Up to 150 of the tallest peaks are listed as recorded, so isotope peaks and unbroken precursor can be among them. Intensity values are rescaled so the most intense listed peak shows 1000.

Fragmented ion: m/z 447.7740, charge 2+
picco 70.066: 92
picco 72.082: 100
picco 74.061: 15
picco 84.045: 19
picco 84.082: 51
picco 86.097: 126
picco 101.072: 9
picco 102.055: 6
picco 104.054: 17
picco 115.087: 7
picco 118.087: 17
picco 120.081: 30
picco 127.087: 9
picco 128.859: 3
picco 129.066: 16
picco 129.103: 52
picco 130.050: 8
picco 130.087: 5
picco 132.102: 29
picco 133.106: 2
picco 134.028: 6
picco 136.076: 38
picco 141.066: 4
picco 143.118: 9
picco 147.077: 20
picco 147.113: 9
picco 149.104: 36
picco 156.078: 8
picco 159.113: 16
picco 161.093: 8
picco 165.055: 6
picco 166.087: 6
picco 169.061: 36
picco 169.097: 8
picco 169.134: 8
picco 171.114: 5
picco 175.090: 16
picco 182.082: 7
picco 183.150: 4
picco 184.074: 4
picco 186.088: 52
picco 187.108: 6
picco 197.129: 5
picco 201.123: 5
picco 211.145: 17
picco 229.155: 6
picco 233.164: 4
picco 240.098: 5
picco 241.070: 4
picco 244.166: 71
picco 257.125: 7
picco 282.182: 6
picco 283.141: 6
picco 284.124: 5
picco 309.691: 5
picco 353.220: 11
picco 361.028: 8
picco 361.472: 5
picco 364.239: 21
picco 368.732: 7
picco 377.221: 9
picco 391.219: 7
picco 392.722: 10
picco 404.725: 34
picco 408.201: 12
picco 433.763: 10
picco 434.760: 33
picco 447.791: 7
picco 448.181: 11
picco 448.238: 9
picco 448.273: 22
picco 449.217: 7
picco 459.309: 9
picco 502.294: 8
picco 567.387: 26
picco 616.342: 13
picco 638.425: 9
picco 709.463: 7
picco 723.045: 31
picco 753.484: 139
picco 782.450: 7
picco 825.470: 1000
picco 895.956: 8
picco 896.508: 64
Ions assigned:
147.11	y1 +K
244.17	y2 +P
567.39	y5 +PLL
638.43	y6 +A
709.46	y7 +A
186.09	b2 +GQ
257.13	b3 +A
129.10	y1-H2O
130.09	y1-NH3
169.06	b2-NH3
240.10	b3-NH3
70.07	immonium P
84.05	immonium Q-NH3
84.08	immonium K-NH3
86.10	immonium L/I
101.07	immonium Q
Assignment: GQAAPLLPK
Est. probability: 0.90
Modified residues: none; Bond coverage: 5 of 8; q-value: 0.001; Taxon: Homo sapiens; Precursor neutral mass: 893.533 Da; Stretches of unproven order: G1-Q2, P5-L7

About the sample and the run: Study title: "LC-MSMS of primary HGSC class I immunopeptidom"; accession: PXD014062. Source organism: Homo sapiens. Conditions of this sample: material: ovarian tumor tissue; clinical group: high-grade serous ovarian carcinoma; extract: MHC class I immunoprecipitated peptides (W6/32). Prep note: protease digestion skipped. Tandem mass spectra were obtained on Q Exactive HF.